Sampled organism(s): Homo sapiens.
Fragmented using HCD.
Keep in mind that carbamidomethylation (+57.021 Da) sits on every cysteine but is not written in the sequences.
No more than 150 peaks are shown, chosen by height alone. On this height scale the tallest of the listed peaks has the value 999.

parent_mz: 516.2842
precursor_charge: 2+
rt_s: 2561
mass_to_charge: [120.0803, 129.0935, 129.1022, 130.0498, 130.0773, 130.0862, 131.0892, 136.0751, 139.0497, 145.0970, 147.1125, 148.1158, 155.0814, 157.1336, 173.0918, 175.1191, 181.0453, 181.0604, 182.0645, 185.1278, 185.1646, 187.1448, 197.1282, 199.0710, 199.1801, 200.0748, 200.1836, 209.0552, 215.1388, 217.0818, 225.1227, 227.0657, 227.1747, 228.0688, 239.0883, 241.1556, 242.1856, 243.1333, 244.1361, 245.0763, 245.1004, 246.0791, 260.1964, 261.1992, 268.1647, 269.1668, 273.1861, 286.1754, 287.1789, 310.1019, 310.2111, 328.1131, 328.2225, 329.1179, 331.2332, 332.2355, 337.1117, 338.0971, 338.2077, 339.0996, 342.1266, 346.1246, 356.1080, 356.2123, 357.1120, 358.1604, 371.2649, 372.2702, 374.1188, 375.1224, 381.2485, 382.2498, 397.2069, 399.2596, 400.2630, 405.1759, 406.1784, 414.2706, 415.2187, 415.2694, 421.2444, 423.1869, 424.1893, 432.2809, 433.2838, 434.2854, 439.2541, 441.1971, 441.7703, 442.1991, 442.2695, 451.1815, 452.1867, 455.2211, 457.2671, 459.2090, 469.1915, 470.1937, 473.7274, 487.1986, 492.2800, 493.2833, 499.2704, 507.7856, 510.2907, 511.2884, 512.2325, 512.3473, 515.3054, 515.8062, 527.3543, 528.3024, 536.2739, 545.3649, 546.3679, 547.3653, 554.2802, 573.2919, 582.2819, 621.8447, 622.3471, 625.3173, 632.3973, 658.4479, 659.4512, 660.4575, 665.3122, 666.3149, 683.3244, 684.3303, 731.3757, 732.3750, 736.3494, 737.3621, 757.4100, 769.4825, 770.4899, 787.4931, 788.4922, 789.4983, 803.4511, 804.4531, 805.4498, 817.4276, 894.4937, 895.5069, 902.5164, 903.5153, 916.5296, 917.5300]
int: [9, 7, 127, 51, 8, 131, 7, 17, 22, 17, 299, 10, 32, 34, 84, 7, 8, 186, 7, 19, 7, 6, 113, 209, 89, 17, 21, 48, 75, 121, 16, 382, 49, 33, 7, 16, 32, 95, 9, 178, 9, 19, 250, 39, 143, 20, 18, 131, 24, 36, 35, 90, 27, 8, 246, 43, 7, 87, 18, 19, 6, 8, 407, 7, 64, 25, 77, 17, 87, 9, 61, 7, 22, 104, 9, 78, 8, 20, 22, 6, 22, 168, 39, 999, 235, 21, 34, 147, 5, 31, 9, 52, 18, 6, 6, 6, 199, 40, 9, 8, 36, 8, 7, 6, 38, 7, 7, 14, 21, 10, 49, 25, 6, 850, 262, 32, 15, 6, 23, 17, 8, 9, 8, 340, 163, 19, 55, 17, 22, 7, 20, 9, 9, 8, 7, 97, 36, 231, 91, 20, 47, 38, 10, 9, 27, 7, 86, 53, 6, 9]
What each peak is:
147.11 y1 +K
260.20 y2 +I
331.23 y3 +A
432.28 y4 +T
545.36 y5 +I
273.19 y5 2+
658.45 y6 +L
787.49 y7 +E
902.52 y8 +D
245.08 b2 +ED
374.12 b3 +E
487.20 b4 +L
129.10 y1-H2O
130.09 y1-NH3
242.19 y2-H2O
414.27 y4-H2O
527.35 y5-H2O
769.48 y7-H2O
227.07 b2-H2O
356.11 b3-H2O
469.19 b4-H2O
582.28 b5-H2O
683.32 b6-H2O
217.08 a2
346.12 a3
459.21 a4
145.10 internal TA-CO
155.08 internal TA-H2O
157.13 internal AI-CO
173.09 internal TA
185.13 internal AI
187.14 internal IT-CO
197.13 internal IT-H2O
199.18 internal LI-CO
215.14 internal IT
225.12 internal EL-H2O
227.17 internal LI
243.13 internal EL
268.16 internal ITA-H2O
286.18 internal ITA
310.21 internal LIT-H2O
328.22 internal LIT
358.16 internal DEL
399.26 internal LITA
457.27 internal ELIT
131.09 y1-NH3 iso1
148.12 y1 iso1
200.18 internal LI-CO iso1
228.07 b2-H2O iso1
244.14 internal EL iso1
246.08 b2 iso1
261.20 y2 iso1
269.17 internal ITA-H2O iso1
287.18 internal ITA iso1
332.24 y3 iso1
357.11 b3-H2O iso1
375.12 b3 iso1
400.26 internal LITA iso1
433.28 y4 iso1
434.29 y4 iso2
470.19 b4-H2O iso1
546.37 y5 iso1
659.45 y6 iso1
660.46 y6 iso2
684.33 b6-H2O iso1
770.49 y7-H2O iso1
788.49 y7 iso1
789.50 y7 iso2
903.52 y8 iso1
Peptide matches: {"EDELITAIK": "99%"}
Molecular formula: C45H78N10O17 | Calculated monoisotopic mass: 1030.5546 Da | Error: -0.8 ppm | From protein: Reticulon-1 (RTN1, Q16799) | Species: Homo sapiens | Measured neutral mass: 1030.554 Da | Order taken from the database: none